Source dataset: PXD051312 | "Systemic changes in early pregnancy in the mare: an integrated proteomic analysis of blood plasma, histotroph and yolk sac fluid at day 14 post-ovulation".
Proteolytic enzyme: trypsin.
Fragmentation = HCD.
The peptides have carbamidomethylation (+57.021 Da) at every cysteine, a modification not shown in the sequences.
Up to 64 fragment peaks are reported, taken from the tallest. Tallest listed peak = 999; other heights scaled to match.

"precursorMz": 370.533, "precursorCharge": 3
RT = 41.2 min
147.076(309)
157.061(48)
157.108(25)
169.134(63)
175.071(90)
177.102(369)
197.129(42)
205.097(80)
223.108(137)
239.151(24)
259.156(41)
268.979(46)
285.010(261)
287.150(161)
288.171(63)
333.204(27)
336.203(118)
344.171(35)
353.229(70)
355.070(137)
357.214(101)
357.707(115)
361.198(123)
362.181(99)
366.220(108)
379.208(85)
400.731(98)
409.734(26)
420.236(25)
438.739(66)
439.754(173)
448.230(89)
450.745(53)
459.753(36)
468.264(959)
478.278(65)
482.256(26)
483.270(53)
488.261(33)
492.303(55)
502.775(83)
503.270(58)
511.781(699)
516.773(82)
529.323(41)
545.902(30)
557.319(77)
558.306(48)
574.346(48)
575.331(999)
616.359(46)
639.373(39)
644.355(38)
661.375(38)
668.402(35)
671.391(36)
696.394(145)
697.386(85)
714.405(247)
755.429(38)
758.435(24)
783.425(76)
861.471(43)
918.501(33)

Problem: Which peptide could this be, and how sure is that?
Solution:
1. SSGFRPVRFG (firm)

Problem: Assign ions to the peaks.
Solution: 575.331 -> y5 | 468.264 -> y8^2 | 511.781 -> y9^2 | 147.076 -> a2 | 714.405 -> y6-NH3 | 439.754 -> y7^2 | 223.108 -> y2 | 361.198 -> y3-H2O | 357.707 -> y6-NH3^2 | 366.220 -> y6^2 | 362.181 -> y3-NH3 | 175.071 -> b2 | 448.230 -> int(SGFR) | 379.208 -> y3 | 502.775 -> y9-H2O^2 | 205.097 -> y2-H2O | 353.229 -> int(RPV) | 478.278 -> y4 | 169.134 -> int(PV-CO) | 288.171 -> y5^2 | 503.270 -> y9-NH3^2 | 157.061 -> b2-H2O | 558.306 -> y5-NH3 | 861.471 -> y7-NH3 | 197.129 -> int(PV) | 459.753 -> y8-NH3^2 | 918.501 -> y8-NH3

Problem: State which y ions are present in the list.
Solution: y2, y3, y4, y5, y6, y7, y8 and y9.

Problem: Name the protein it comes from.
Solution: protein-glutamine gamma-glutamyltransferase (TGM3, F6YMM5), residues 263 to 272.